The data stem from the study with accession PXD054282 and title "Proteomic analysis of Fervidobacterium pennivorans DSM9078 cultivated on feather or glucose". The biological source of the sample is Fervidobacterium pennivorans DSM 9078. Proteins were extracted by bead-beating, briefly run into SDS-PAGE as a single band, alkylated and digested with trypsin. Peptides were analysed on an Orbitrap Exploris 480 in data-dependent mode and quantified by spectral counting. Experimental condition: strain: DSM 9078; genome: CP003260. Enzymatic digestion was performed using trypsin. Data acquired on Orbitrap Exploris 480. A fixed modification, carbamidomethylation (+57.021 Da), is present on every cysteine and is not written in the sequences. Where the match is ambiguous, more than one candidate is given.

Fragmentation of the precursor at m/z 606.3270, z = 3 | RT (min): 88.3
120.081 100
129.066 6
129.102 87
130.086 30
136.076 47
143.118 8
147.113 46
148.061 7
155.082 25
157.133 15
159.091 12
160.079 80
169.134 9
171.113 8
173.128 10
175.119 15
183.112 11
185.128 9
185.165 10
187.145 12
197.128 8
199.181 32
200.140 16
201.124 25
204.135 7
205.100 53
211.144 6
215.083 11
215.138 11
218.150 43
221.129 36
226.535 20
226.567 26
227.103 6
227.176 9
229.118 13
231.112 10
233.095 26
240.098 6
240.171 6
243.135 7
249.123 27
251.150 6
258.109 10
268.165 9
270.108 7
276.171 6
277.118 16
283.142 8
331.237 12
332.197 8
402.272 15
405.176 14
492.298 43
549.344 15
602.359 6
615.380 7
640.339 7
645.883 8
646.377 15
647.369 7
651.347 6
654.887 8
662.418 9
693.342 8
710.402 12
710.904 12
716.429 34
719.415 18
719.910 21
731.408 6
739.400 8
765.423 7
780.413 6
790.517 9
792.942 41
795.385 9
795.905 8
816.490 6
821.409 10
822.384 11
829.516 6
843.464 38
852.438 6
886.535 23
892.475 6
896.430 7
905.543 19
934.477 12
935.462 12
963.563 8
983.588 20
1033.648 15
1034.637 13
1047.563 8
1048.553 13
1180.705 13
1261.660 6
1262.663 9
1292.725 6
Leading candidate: MTFEQFKDKIFALAK, very high
Chemical formula: C86H133N19O22S | Theoretical neutral mass: 1815.9593 Da | Error: -0.1 ppm | Intensity explained: 45% | Bond coverage: 14 of 14 | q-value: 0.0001 | Taxon: Fervidobacterium pennivorans | Observed mass: 1815.959 Da | Stretches of unproven order: none
Annotation:
immonium F 120.081
y1-H2O+ 129.102
y1-NH3+ 130.086
y1+ 147.113
y2-H2O+ 200.140
y2-NH3+ 201.124
a2+ 205.100
b2-H2O+ 215.083
y2+ 218.150
b2+ 233.095
y3+ 331.237
internal IFA 332.197
y4+ 402.272
internal FEQ 405.176
y5+ 549.344
y11-H2O++ 645.883
y11-NH3++ 646.377
y11++ 654.887
y6+ 662.418
y12-H2O++ 710.402
y12-NH3++ 710.904
y12++ 719.415
y12++ isotope 719.910
y7+ 790.517
y13++ 792.942
y14++ 843.464
y8+ 905.543
y9+ 1033.648
y10+ 1180.705